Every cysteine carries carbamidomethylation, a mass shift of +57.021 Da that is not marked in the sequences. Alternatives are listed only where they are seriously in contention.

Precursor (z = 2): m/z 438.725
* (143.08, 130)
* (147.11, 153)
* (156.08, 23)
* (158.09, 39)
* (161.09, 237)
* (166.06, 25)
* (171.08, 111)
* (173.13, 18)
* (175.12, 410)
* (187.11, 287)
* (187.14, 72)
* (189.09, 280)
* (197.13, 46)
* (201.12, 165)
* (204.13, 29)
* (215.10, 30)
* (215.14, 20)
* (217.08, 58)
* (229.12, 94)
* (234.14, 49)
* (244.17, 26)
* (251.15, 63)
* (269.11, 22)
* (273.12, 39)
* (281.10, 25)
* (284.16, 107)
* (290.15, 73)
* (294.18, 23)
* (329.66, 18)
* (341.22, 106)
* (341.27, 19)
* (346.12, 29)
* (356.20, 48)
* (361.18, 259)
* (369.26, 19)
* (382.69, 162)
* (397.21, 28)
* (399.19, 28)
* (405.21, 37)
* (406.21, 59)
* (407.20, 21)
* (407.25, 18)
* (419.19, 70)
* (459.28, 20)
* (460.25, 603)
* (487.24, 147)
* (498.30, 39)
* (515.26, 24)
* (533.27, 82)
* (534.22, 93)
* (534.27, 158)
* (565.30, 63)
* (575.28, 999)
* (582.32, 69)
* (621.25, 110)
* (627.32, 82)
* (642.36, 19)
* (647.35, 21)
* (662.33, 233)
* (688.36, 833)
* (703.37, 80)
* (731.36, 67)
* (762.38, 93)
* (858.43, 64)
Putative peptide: STLDVADR (confident, 99%)
PTMs: none
Molecular formula: C35H61N11O15
Backbone bonds with an ion: 6 of 7
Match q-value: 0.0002
Taxon: Mus musculus
Residues whose order the peaks leave open: S1-T2
Labelled peaks: y(1)-NH3 (158.09); a(2) (161.09); b(2)-H2O (171.08); y(1) (175.12); internal-DV-CO (187.11); internal-TL-CO (187.14); b(2) (189.09); internal-TL-H2O (197.13); internal-LD-CO (201.12); internal-DV (215.10); internal-TL (215.14); internal-LD (229.12); y(2)-NH3 (273.12); b(3)-H2O (284.16); y(2) (290.15); y(3) (361.18); b(4)-H2O (399.19); y(4) (460.25); y(5) (575.28); y(6) (688.36)

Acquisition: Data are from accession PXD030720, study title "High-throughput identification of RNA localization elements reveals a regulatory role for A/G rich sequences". organism=Mus musculus. Sample details: material: RNA pull-down eluate from differentiated neuronal cell lysate; extract: desthiobiotinylated RNA affinity purification. Protein cleavage by trypsin. The spectra were recorded on Q Exactive HF. Processing: isotope clusters collapsed and converted to charge 1; other peaks left as measured.